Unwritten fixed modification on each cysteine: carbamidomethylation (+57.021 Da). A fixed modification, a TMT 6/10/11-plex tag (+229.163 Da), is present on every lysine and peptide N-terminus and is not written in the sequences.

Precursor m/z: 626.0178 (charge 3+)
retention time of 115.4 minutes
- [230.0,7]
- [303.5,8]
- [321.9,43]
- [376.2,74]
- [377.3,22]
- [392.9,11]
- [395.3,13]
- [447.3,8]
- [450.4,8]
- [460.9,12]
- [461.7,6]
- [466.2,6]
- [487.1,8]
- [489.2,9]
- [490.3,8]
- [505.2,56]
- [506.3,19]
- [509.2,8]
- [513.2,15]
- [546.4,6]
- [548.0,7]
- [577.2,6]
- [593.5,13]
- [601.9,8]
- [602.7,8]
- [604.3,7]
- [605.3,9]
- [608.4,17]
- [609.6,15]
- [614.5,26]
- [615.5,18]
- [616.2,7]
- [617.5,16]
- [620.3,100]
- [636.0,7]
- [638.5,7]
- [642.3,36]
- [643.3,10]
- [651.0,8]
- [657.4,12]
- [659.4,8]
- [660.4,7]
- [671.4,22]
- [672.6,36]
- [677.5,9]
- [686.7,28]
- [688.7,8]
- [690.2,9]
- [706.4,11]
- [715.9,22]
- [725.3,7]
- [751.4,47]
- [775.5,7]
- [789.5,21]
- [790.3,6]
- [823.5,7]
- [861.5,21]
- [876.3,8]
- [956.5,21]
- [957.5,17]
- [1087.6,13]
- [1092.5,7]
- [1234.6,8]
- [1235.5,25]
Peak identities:
376.2 y1
505.2 y2
642.3 y3
321.9 y3++
789.5 y4
395.3 y4++
460.9 y5++
1092.5 y7
614.5 b4
671.4 b5
392.9 b6++
956.5 b8
1087.6 b9
1234.6 b10
686.7 b11++
751.4 b12++
509.2 y6-H2O++
823.5 b7-H2O
677.5 b11-H2O++
620.3 parent-H2O+++
377.3 y1 13C
506.3 y2 13C
643.3 y3 13C
790.3 y4 13C
Best match: VTAIGIGDMFHEK (secure, 99%)
Modifications: only the fixed ones
Formula: C79[13C]8H140N18[15N]2O23S
Theoretical neutral mass: 1875.0330 Da
Precursor error: -0.8 ppm
Share of listed intensity explained: 58%
Bond coverage: 8 of 12
Source protein: Collagen alpha-2(VI) chain (COL6A2, P12110)
Residues: 754-766

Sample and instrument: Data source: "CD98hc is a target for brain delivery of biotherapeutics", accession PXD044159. Organism: Homo sapiens. The protease here was trypsin. Setup: Orbitrap Fusion, CID. Fragment m/z values are accurate only to about 0.5.